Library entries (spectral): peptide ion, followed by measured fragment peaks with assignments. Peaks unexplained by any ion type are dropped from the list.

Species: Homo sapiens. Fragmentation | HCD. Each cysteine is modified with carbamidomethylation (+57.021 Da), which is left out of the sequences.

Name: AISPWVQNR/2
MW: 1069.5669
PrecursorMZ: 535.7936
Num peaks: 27
84.045 15 Imm-Q-NH3
86.097 89 Imm-L/I
101.072 15 Imm-Q
157.098 24 int. SP-CO
157.134 100 a2
159.092 45 Imm-W
173.129 9 int. IS-CO
175.120 9 y1
185.093 18 int. SP
185.129 69 b2
201.124 9 int. IS
244.166 21 a3
256.145 11 int. PW-CO
272.161 17 b3
284.140 20 int. PW
289.164 8 y2
343.174 20 y5-NH3++
351.688 10 y5++
371.172 10 int. SPW
400.215 99 y6++
417.220 37 y3
434.725 11 y7-H2O++
443.730 25 y7++
516.289 55 y4
702.369 59 y5
799.421 66 y6
886.454 55 y7
Chance of being right: 0.99

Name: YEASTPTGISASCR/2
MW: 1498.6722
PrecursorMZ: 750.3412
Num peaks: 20
136.075 49 Imm-Y
158.092 6 y1-NH3
175.119 34 y1
199.107 3 int. TP
201.122 7 int. IS
265.118 31 a2
293.113 50 b2
364.149 22 b3
422.177 3 y3
474.730 13 y9++
516.244 9 y10-H2O++
525.249 3 y10++
580.248 18 y5
693.328 6 y6
733.331 3 y7-NH3
851.389 8 y8
948.456 100 y9
1049.515 15 y10
1136.537 15 y11
1207.570 20 y12
Chance of being right: 0.99

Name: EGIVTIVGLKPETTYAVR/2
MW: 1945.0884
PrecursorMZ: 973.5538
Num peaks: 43
136.076 3 Imm-Y
169.061 5 b2-H2O
175.119 20 y1
183.113 4 int. VT-H2O
187.071 18 b2
187.144 5 int. TI-CO
201.123 6 int. VT
215.139 5 int. TI
242.186 3 int. LK
270.181 8 int. GIV
272.160 8 a3
274.187 3 y2
282.145 7 b3-H2O
296.197 10 int. IVT-H2O
300.155 42 b3
314.207 7 int. IVT
371.228 15 a4
381.213 6 b4-H2O
399.223 13 b4
468.281 4 int. LKPE
472.276 7 a5
482.260 43 b5-H2O
500.271 21 b5
585.361 4 a6
595.344 20 b6-H2O
609.334 3 y5
613.355 7 b6
667.376 7 y12++
710.382 11 y6
723.918 4 y13++
751.434 5 b8-H2O
774.442 7 y14++
823.975 5 y15++
919.450 3 y8-NH3
936.477 99 y8
1064.572 34 y9
1177.656 16 y10
1234.677 100 y11
1316.726 4 y12-NH3
1333.746 79 y12
1446.830 24 y13
1547.878 30 y14
1646.946 5 y15
Chance of being right: 0.98

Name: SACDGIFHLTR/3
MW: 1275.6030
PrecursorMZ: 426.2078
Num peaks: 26
120.081 21 Imm-F
131.082 100 a2
133.043 34 Imm-C(cam)
159.077 25 b2
175.119 24 y1
251.150 8 int. HL
257.141 6 int. FH-CO
263.659 22 y4++
276.065 22 int. CD
276.167 21 y2
285.135 11 int. FH
333.087 49 int. CDG
337.193 21 y5++
389.251 42 y3
398.220 7 int. IFH
422.246 15 y7++
479.760 9 y8++
509.285 7 y4-NH3
526.310 60 y4
551.263 7 y9-NH3++
559.775 8 y9++
656.354 6 y5-NH3
673.379 83 y5
786.463 10 y6
843.484 33 y7
958.510 18 y8
Chance of being right: 0.99

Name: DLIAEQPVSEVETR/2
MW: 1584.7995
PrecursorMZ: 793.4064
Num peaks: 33
158.093 2 y1-NH3
175.119 21 y1
185.129 5 int. IA
201.087 6 int. AE
201.123 27 a2
229.118 40 b2
240.098 3 int. EQ-H2O
258.109 3 int. EQ
276.166 11 y2
314.172 4 int. IAE
329.146 5 int. AEQ
342.202 26 b3
405.209 3 y3
413.203 3 int. PVSE
413.239 9 b4
504.278 8 y4
513.764 7 y9-H2O++
542.283 4 b5
633.320 3 y5
720.352 10 y6
819.421 6 y7
898.466 3 y8-H2O
899.445 3 y8-NH3
916.474 100 y8
1026.522 4 y9-H2O
1027.506 11 y9-NH3
1044.532 23 y9
1155.560 3 y10-H2O
1156.546 3 y10-NH3
1173.575 25 y10
1227.591 4 y11-NH3
1244.612 37 y11
1357.700 3 y12
Chance of being right: 0.99

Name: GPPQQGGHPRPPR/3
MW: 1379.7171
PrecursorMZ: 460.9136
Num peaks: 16
127.087 32 a2
155.082 14 b2
226.119 4 int. PQ
369.225 5 y3
409.556 4 y11+++
437.244 7 y8++
441.906 7 y12+++
492.761 3 y9-NH3++
501.273 10 y9++
556.790 5 y10-NH3++
565.304 13 y10++
605.315 8 y11-NH3++
613.829 100 y11++
622.379 2 y5
984.516 2 y9-NH3
1001.535 2 y9
Chance of being right: 0.99